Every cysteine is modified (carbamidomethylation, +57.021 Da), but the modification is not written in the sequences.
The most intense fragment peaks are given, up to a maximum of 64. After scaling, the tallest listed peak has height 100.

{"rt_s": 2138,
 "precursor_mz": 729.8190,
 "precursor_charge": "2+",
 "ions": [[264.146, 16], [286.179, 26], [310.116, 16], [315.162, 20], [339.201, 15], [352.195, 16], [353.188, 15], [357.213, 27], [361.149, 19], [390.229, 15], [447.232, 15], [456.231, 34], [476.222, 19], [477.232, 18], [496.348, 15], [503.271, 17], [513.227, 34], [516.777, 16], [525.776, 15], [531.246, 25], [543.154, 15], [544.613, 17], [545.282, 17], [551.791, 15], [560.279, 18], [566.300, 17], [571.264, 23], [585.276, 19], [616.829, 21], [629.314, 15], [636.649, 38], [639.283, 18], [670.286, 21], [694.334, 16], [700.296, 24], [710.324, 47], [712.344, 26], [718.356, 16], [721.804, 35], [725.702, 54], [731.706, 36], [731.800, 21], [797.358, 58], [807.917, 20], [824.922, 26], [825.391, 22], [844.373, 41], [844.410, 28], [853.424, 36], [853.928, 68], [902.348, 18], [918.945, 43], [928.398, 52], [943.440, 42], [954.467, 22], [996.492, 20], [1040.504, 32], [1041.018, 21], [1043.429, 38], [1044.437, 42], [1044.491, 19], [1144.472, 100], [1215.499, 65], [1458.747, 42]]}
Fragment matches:
476.22 y3 +WDR
639.28 y4 +Y
710.32 y5 +A
797.36 y6 +S
928.40 y7 +M
1043.43 y8 +D
1144.47 y9 +T
1215.50 y10 +A
315.16 b4
531.25 b6 +TD
513.23 b6-18
1044.44 y8 isotope
Hits:
  SGVATDMSAYWDR | 99%
Modified residues: none
Chemical formula: C62H91N17O22S
Calculated mass: 1457.6245 Da
Precursor error: -0.7 ppm
Source protein: Methyltransferase (CCNA_03610, A0A0H3CDJ7)
Neutral mass: 1457.623 Da

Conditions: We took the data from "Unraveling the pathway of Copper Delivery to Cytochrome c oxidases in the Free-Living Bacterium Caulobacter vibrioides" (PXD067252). The sample was sourced from Caulobacter vibrioides NA1000. Conditions of this sample: strain: NA1000; material: whole cells. Proteolysis was carried out with trypsin. Instrument for these spectra: timsTOF Pro.